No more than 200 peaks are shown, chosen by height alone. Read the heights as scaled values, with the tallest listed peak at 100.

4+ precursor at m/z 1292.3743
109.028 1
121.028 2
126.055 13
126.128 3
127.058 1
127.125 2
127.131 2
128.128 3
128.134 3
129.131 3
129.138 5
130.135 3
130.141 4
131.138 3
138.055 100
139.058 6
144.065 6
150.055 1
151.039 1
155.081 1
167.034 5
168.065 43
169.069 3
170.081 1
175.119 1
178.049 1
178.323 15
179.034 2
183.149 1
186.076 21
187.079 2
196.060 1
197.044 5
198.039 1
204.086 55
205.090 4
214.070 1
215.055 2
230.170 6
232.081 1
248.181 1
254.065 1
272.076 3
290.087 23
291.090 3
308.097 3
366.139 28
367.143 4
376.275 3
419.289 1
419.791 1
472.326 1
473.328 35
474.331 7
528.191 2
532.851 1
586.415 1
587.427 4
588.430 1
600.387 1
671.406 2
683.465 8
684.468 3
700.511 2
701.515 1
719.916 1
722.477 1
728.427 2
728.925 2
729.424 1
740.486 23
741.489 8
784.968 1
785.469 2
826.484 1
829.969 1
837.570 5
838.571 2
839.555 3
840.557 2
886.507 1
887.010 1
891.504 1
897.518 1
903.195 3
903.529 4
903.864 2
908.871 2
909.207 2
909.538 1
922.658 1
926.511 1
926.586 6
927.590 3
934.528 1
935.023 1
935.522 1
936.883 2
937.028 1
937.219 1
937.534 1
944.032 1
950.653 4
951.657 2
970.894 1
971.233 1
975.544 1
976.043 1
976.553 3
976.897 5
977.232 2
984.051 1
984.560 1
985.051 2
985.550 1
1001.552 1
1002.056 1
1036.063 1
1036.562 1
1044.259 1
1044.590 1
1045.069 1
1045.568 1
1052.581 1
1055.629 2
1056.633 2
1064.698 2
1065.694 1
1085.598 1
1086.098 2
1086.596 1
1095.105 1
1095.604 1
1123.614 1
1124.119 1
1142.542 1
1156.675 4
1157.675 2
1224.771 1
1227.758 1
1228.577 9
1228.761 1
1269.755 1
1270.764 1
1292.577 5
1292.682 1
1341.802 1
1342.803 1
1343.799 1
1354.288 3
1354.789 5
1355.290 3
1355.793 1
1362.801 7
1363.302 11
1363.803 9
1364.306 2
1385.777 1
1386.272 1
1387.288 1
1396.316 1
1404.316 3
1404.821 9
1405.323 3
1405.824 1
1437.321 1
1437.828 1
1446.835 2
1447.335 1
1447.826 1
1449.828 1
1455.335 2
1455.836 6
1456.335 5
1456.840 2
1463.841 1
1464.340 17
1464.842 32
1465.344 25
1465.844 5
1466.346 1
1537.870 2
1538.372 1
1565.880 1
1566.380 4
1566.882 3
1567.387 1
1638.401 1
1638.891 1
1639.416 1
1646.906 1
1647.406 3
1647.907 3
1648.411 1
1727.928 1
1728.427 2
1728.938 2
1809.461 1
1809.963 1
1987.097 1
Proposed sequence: [TMT6plex]-K[TMT6plex]LHINYNN[Glycan:HexNAc5Hex5NeuGc2]LTESVGPLPK[TMT6plex] picked at isotope +2
Reliability: 90%
Modified residues: a TMT 6/10/11-plex tag on the N-terminus, a TMT 6/10/11-plex tag on K1, an N-glycan of composition HexNAc5Hex5NeuGc2 on N8 and a TMT 6/10/11-plex tag on K18
Formula: C208[13C]12H358N35[15N]3O101
Share of listed intensity explained: 77%
Source protein: Lumican (Lum, P51885)
Protein positions: 120-137
Order taken from the database: P15-L16
Peak labels: 126.128 [reporter ion] | 127.125 [reporter ion] | 127.131 [reporter ion] | 128.128 [reporter ion] | 128.134 [reporter ion] | 129.131 [reporter ion] | 129.138 [reporter ion] | 130.135 [reporter ion] | 130.141 [reporter ion] | 131.138 [reporter ion] | 138.055 [ox HexNAc fragment] | 139.058 [ox HexNAc fragment 13C] | 144.065 [ox HexNAc fragment] | 155.081 [GP internal] | 168.065 [ox HexNAc-2H2O] | 169.069 [ox HexNAc-2H2O 13C] | 186.076 [ox HexNAc-H2O] | 187.079 [ox HexNAc-H2O 13C] | 204.086 [ox HexNAc] | 205.090 [ox HexNAc 13C] | 230.170 [cleaved tag] | 290.087 [ox NeuGc-H2O] | 291.090 [ox NeuGc-H2O 13C] | 308.097 [ox NeuGc] | 366.139 [ox HexHexNAc] | 367.143 [ox HexHexNAc 13C] | 376.275 [y1] | 419.289 [b3^2+] | 419.791 [b3^2+ 13C] | 473.328 [y2] | 474.331 [y2 13C] | 528.191 [ox Hex2HexNAc] | 587.427 [b1] | 588.430 [b1 13C] | 671.406 [b7^2+] | 683.465 [y4] | 684.468 [y4 13C] | 700.511 [b2] | 701.515 [b2 13C] | 728.427 [b8^2+] | 728.925 [b8^2+ 13C] | 729.424 [b8^2+ 13C2] | 740.486 [y5] | 741.489 [y5 13C] | 784.968 [b9^2+] | 785.469 [b9^2+ 13C] | 826.484 [b10-H2O^2+] | 837.570 [b3] | 838.571 [b3 13C] | 839.555 [y6] | 840.557 [y6 13C] | 908.871 [Y0^3+] | 909.207 [Y0^3+ 13C] | 909.538 [Y0^3+ 13C2] | 922.658 [a4] | 926.586 [y7] | 927.590 [y7 13C] | 935.023 [b12-NH3^2+] | 935.522 [b12-NH3^2+ 13C] | 950.653 [b4] | 951.657 [b4 13C] | 1055.629 [y8] | 1056.633 [y8 13C] | 1064.698 [b5] | 1065.694 [b5 13C] | 1156.675 [y9] | 1157.675 [y9 13C] | 1227.758 [b6] | 1228.761 [b6 13C] | 1341.802 [b7] | 1342.803 [b7 13C] | 1343.799 [b7 13C2] | 1362.801 [Y0^2+] | 1363.302 [Y0^2+ 13C] | 1363.803 [Y0^2+ 13C2] | 1364.306 [Y0^2+ 13C3] | 1455.836 [b8] | 1456.840 [b8 13C] | 1464.340 [Y1^2+] | 1464.842 [Y1^2+ 13C] | 1465.344 [Y1^2+ 13C2] | 1465.844 [Y1^2+ 13C3] | 1565.880 [Y2^2+] | 1566.380 [Y2^2+ 13C] | 1566.882 [Y2^2+ 13C2] | 1567.387 [Y2^2+ 13C3] | 1646.906 [Y3^2+] | 1647.406 [Y3^2+ 13C] | 1647.907 [Y3^2+ 13C2] | 1648.411 [Y3^2+ 13C3] | 1727.928 [Y4^2+] | 1728.427 [Y4^2+ 13C] | 1728.938 [Y4^2+ 13C2]

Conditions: Organism of origin: Mus musculus. Experimental condition: strain: C57BL/6J; material: quadriceps muscle; extract: TiO2 phosphopeptide enrichment (acetyl-lysine flow-through); sex: female; mixed groups: young, aged, aged + Corylin, pooled reference. The enzyme used for digestion was trypsin. MS used: Orbitrap Fusion Lumos.